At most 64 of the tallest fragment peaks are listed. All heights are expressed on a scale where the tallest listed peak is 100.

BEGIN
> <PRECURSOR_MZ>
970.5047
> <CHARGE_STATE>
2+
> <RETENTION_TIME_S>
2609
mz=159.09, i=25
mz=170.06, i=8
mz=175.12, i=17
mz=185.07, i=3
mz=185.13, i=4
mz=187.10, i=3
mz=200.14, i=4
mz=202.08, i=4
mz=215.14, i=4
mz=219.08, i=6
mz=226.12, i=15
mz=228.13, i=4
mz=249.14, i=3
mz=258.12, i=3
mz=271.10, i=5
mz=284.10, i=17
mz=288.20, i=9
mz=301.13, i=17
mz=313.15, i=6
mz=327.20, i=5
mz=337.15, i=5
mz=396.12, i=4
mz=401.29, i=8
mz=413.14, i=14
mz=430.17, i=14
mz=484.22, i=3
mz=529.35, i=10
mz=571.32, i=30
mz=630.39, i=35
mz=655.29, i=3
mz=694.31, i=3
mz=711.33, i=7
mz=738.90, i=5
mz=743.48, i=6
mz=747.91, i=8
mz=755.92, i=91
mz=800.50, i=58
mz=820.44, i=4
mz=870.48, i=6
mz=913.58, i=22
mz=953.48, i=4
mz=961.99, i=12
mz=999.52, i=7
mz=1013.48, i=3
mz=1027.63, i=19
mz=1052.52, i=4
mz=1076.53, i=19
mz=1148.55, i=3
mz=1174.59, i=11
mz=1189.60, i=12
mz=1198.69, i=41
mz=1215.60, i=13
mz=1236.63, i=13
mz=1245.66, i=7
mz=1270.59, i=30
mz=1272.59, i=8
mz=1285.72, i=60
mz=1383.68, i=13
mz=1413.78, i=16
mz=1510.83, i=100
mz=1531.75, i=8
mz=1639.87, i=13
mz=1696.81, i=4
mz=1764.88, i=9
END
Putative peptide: WNEPQSGNNLGITQLLR
Assignment confidence: 99%
Modified residues: none
Chemical formula: C84H134N26O27
Monoisotopic mass: 1938.9912 Da
Mass error: +1.9 ppm
Marked peaks:
- y14+, 1510.83
- y14++, 755.92
- y12+, 1285.72
- y7+, 800.50
- y11+, 1198.69
- y5+, 630.39
- imm(W), 159.09
- y8+, 913.58
- y9+, 1027.63
- b2+, 301.13
- y1+, 175.12
- b2-NH3+, 284.10
- y13+, 1413.78
- PQ internal, 226.12
- b3+, 430.17
- b3-NH3+, 413.14
- y15+, 1639.87
- p-NH3++, 961.99
- y4+, 529.35
- y2+, 288.20
- y3+, 401.29
- PQS internal, 313.15
- y6+, 743.48
- IT internal, 215.14
- y15++, 820.44
- NL internal, 228.13
- NL-CO internal, 200.14
- PQSGN internal, 484.22
- b5+, 655.29

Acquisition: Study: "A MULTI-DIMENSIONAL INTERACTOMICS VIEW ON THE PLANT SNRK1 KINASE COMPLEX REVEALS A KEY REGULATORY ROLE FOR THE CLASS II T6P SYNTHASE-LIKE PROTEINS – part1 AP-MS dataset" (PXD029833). Biological source: Arabidopsis thaliana. Cleavage enzyme: trypsin.